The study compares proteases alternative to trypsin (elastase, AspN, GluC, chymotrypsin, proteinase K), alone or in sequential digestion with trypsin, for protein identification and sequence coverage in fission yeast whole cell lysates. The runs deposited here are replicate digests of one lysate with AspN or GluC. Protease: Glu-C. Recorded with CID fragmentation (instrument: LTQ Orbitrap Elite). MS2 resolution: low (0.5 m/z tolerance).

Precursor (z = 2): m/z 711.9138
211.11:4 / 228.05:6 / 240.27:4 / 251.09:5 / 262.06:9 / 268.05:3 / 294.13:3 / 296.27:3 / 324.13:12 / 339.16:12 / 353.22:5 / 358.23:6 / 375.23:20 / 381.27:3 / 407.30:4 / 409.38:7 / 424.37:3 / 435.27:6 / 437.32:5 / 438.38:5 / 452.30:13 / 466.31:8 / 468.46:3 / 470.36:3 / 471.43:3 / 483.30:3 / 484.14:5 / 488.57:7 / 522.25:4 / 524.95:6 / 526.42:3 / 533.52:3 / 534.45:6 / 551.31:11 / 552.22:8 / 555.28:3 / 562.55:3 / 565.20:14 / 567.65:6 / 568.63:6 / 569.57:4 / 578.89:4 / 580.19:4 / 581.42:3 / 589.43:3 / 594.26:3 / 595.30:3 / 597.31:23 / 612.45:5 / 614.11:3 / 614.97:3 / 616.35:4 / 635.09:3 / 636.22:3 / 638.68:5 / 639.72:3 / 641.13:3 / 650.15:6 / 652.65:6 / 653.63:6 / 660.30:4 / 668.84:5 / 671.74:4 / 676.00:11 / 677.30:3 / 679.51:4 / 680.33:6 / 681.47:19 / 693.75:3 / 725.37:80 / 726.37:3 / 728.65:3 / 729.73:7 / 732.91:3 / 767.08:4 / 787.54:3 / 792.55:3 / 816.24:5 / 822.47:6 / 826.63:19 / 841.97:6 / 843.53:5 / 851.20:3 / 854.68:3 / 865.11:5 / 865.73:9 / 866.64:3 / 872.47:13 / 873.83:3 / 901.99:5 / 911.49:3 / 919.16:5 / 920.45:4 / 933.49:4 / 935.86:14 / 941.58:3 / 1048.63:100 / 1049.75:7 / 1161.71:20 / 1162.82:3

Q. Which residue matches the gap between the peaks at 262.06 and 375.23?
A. Observed 113.17, residue mass 113.08, matched to leucine or isoleucine (L/I).

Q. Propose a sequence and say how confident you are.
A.
#1 LLEQLQPLILNE (prob. 0.99)

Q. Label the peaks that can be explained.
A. y2 (262.06), b3-NH3 (339.16), y3 (375.23), b4-H2O (466.31), b5 (597.31), y6-NH3 (681.47), b6 (725.37), b6 isotope (726.37), b7 (822.47), y7 (826.63), b9 (1048.63), b9 isotope (1049.75), b10 (1161.71), b10 isotope (1162.82)

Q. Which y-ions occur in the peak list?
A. y2, y3 and y7.

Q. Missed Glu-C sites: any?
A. 1, namely after E3.

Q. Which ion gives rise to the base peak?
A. The m/z 1048.63 peak is b9, meaning the first 9 residues (LLEQLQPLI), charge 1+.

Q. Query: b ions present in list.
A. b5, b6, b7, b9 and b10.